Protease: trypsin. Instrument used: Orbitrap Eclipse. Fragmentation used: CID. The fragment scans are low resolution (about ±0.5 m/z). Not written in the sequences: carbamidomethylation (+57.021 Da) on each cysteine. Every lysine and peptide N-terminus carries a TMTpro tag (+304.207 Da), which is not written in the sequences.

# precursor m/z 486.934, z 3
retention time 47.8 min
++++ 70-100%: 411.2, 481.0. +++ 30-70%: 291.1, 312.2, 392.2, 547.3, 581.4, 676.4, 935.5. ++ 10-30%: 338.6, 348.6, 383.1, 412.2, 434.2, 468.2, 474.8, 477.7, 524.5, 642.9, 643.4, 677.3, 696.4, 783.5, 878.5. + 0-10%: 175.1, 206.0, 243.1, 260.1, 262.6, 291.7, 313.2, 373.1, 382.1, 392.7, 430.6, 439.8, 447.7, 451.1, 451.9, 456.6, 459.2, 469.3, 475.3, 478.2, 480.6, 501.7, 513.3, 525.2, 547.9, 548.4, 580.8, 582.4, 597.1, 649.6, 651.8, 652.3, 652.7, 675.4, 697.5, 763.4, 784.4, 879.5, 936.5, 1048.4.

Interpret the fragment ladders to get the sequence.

The 3+ precursor ion, m/z 486.934, has neutral mass 1457.780 Da.

With water plus a proton (19.018) as the starting point, the y ladder from the C-terminus reads:
y1 175.1: +156.1 = R
y2 312.2: +137.1 = H
y3 411.2: +99.0 = V
y5 581.4: +170.2 = a gap that could be A + V, or G + L/I
y6 696.4: +115.0 = D
y7 783.5: +87.1 = S
What is left from the last y ion to MH+: 675.3 = a gap that this step does not resolve

With a proton (1.007) as the starting point, the b ladder from the N-terminus reads:
b1 434.2: +433.2 = E with the terminal +304.21
b2 547.3: +113.1 = L/I
b3 676.4: +129.1 = E
b4 763.4: +87.0 = S
b5 878.5: +115.1 = D
b6 935.5: +57.0 = G
b7 1048.4: +112.9 = L/I
Delta mass, final b ion to full peptide (MH+ minus water): 392.4 = a gap that this step does not resolve

This spectrum was matched to ELESDGIVHR, which has a computed mass of 1457.780 Da. Telling L from I takes more than these masses.

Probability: 0.99
Fragment annotation:
- 411.2: y3
- 481.0: precursor-H2O+++
- 676.4: b3
- 392.2: y7++
- 291.1: y5++
- 547.3: b2
- 581.4: y5
- 935.5: b6
- 312.2: y2
- 434.2: b1
- 783.5: y7
- 524.5: y4 or b7++
- 878.5: b5
- 642.9: b9++
- 696.4: y6
- 412.2: y3 isotope
- 677.3: b3 isotope
- 468.2: b6++
- 348.6: y6++
- 582.4: y5 isotope
- 763.4: b4
- 175.1: y1
- 459.2: b6-H2O++
- 936.5: b6 isotope
- 784.4: y7 isotope
- 879.5: b5 isotope
- 439.8: b5++
- 513.3: y9++
- 447.7: y8-H2O++
- 1048.4: b7
- 697.5: y6 isotope
- 262.6: y4++